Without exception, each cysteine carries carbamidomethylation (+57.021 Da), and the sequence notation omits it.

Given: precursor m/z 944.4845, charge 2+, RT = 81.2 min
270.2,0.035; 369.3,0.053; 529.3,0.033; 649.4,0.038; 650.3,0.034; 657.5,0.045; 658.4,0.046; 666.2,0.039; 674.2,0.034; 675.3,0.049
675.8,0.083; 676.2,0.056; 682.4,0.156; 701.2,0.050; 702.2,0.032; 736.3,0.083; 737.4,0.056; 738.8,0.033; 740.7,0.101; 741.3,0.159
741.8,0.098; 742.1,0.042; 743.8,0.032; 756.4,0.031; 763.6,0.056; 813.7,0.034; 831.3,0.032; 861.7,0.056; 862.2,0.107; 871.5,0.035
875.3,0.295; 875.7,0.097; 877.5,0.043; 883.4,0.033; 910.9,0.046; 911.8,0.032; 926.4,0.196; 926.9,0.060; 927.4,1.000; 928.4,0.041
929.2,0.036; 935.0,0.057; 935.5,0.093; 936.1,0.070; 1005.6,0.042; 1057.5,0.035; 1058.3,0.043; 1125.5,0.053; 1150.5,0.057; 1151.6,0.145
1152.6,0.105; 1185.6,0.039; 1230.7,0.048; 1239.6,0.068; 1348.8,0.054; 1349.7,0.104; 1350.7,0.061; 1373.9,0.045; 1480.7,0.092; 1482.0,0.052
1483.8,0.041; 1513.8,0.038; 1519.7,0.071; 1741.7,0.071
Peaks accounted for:
649.4 y5
736.3 y6 +S
883.4 y7 +F
1125.5 y9 +NQ
1519.7 y13
270.2 b2 +LR
369.3 b3 +V
763.6 b7
877.5 b8 +N
1005.6 b9 +Q
1239.6 b11 +FS
1513.8 b13 +NC
1741.7 b15 +LD
935.5 precursor-H2O++
Suggested sequence: LRVPPSINQFSNCLDK, probability 0.99
Mods: only the fixed ones
Chemical formula: C82H134N24O25S
Precursor mass error: -6.8 ppm
Matched intensity: 15%
Protein: 60S ribosomal protein L7a (AB1Y20_004130, A0AB34J8A0)
Residues: 77-92
Protein's organism: Prymnesium parvum
Neutral mass: 1886.954 Da
Residues the ladder does not order: L1-R2, P4-I7, N12-C13, L14-D15

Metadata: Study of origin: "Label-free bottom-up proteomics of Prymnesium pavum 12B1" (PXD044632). The sample was obtained from Prymnesium parvum. The sample: strain: 12B1; material: lyophilized cell pellet; extract: tryptic peptides (urea/SDS lysate). The peptides come from proteins digested with trypsin. The instrument in this experiment was Orbitrap Fusion; ions were fragmented by CID. Low-resolution MS/MS; allow 0.5 m/z on fragment masses.